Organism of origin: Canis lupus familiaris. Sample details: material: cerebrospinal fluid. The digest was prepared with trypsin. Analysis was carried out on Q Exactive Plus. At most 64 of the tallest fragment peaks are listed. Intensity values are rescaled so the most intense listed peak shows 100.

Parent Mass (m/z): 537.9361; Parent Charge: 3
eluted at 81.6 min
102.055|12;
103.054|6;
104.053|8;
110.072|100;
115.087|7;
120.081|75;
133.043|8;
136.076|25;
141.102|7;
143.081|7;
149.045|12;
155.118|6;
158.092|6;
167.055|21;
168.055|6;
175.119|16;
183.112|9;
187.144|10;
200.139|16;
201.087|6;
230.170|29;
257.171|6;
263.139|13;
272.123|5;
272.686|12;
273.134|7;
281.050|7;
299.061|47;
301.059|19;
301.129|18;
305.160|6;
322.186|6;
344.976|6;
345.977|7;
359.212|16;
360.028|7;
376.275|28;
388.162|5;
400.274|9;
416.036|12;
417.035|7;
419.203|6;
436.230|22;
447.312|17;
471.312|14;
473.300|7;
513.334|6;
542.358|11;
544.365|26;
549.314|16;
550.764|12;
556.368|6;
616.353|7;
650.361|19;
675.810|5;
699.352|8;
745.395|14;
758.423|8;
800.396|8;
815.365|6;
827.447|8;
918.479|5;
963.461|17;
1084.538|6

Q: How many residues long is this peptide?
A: Length: 13 residues.

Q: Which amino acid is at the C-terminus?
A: That is arginine (R).

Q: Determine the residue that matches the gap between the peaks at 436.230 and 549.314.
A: With a residue mass of 113.084, leucine or isoleucine (L/I) matches the gap of 113.084.

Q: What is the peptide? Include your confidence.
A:
  NLYHSEAFTINFR (99%)

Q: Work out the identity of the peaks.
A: 102.06 (Imm-E); 110.07 (Imm-H); 120.08 (Imm-F); 136.08 (Imm-Y); 158.09 (y1-NH3+); 175.12 (y1+); 200.14 (a2+); 305.16 (y2-NH3+); 322.19 (y2+); 388.16 (int YHS); 419.20 (y3-NH3+); 436.23 (y3+); 549.31 (y4+); 650.36 (y5+); 815.37 (b7+); 1084.54 (y9+)

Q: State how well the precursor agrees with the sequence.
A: The calculated m/z equals 537.9353; accordingly, the error equals +1.4 ppm.

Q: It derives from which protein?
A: Serpin family A member 11 (A0A8C0N1B3), residues 160 to 172 (not unique: other genes encoding it, 1).

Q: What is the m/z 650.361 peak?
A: The annotation at m/z 650.361 is y5+, which stands for the last 5 residues (TINFR), charge 1+.

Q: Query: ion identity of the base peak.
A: Ion: Imm-H. m/z: 110.072. Corresponds to the immonium ion of histidine.